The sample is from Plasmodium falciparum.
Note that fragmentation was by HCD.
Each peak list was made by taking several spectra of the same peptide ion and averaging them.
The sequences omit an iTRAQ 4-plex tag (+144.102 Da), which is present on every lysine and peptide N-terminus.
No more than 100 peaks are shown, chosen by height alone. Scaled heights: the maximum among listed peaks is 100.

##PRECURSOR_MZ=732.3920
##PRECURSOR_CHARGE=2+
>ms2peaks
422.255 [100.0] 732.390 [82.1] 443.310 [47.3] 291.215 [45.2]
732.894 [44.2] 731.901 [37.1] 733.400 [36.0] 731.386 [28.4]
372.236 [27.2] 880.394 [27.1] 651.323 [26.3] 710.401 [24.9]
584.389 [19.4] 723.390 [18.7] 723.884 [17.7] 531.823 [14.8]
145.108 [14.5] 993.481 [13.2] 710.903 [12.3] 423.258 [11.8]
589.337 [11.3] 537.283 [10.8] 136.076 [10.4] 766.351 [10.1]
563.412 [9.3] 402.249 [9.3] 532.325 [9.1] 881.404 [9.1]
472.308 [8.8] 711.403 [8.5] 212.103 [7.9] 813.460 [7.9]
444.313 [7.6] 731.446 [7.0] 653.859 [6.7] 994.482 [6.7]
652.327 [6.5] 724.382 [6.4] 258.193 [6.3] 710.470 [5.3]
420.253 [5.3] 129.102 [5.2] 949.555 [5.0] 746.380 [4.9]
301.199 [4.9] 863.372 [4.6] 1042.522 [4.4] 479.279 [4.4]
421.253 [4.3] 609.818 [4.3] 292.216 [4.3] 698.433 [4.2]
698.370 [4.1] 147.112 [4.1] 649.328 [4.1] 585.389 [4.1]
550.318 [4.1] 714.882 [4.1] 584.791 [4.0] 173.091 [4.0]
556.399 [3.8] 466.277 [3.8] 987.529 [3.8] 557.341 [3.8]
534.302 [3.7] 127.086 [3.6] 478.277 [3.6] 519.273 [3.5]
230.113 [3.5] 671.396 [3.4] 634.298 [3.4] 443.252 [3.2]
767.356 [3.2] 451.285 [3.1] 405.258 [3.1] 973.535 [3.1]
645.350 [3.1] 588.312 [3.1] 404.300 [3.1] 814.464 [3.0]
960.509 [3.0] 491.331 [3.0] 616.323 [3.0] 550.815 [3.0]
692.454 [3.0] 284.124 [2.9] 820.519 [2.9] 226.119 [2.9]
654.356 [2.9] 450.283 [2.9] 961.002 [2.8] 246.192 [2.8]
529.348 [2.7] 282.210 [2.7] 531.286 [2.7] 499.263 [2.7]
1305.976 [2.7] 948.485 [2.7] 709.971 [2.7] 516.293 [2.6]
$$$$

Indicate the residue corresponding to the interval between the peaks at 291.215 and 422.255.
gap=131.040; residue=methionine (M); residue mass=131.040

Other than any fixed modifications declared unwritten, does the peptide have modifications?
No modifications to list.

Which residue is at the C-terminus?
Lysine, K.

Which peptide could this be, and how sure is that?
1. LNVINDNDMK: high

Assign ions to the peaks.
422.255 -> y2, 732.390 -> parent++, 443.310 -> a3, 291.215 -> y1, 732.894 -> parent++ 13C, 733.400 -> parent++ 13C2, 372.236 -> b2, 880.394 -> y6, 651.323 -> y4, 584.389 -> b4, 723.390 -> parent-H2O++, 723.884 -> parent-H2O++ 13C, 145.108 -> cleaved tag, 993.481 -> y7, 423.258 -> y2 13C, 537.283 -> y3, 766.351 -> y5, 881.404 -> y6 13C, 813.460 -> b6, 444.313 -> a3 13C, 994.482 -> y7 13C, 652.327 -> y4 13C, 724.382 -> parent-H2O++ 13C2, 258.193 -> b1, 863.372 -> y6-NH3, 1042.522 -> b8, 292.216 -> y1 13C, 698.433 -> b5, 585.389 -> b4 13C, 556.399 -> a4, 519.273 -> y3-H2O, 634.298 -> y4-NH3, 767.356 -> y5 13C, 814.464 -> b6 13C

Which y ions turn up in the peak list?
y1, y2, y3, y4, y5, y6 and y7.

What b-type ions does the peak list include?
b1, b2, b4, b5, b6 and b8.

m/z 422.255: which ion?
Ion y2 is the peak at m/z 422.255: the last 2 residues (MK), charge 1+.